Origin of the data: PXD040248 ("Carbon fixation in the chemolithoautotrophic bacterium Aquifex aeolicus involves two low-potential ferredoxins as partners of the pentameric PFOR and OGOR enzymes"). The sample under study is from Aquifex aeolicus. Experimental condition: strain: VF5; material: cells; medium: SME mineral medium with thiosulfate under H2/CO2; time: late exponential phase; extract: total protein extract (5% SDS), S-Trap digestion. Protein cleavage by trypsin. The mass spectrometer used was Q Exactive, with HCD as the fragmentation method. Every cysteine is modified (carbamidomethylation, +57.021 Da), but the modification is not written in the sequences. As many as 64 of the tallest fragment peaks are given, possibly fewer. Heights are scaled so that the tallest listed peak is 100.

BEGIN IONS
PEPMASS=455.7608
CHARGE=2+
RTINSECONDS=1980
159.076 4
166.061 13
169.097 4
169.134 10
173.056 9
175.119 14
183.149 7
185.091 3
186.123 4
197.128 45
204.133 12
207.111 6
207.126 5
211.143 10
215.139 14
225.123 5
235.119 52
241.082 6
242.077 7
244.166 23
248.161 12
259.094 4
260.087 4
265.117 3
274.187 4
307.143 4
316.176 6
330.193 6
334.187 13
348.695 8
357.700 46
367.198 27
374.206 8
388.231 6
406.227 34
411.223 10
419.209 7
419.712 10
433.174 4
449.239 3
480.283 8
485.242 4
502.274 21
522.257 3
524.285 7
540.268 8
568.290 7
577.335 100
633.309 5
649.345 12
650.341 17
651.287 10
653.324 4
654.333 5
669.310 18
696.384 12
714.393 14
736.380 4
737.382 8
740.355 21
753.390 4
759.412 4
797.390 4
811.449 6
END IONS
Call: VPHPIYGK, probability 99%
Molecular formula: C44H67N11O10; Theoretical neutral mass: 909.5072 Da; Precursor mass error: -0.2 ppm; Explained intensity: 52%; Bond coverage: 6 of 7; From protein: Small ribosomal subunit protein uS17 (rpsQ, O66439); Species: Aquifex aeolicus; Precursor neutral mass: 909.507 Da
Fragment assignments: 204.133 [y2 +GK], 367.198 [y3 +Y], 480.283 [y4 +I], 577.335 [y5 +P], 714.393 [y6 +H], 357.700 [y6++], 811.449 [y7 +P], 406.227 [y7++], 197.128 [b2 +VP], 334.187 [b3 +H], 186.123 [y2-H2O], 316.176 [b3-H2O], 169.134 [a2], 183.149 [PI-CO internal], 211.143 [PI internal], 235.119 [PH internal], 374.206 [PIY internal]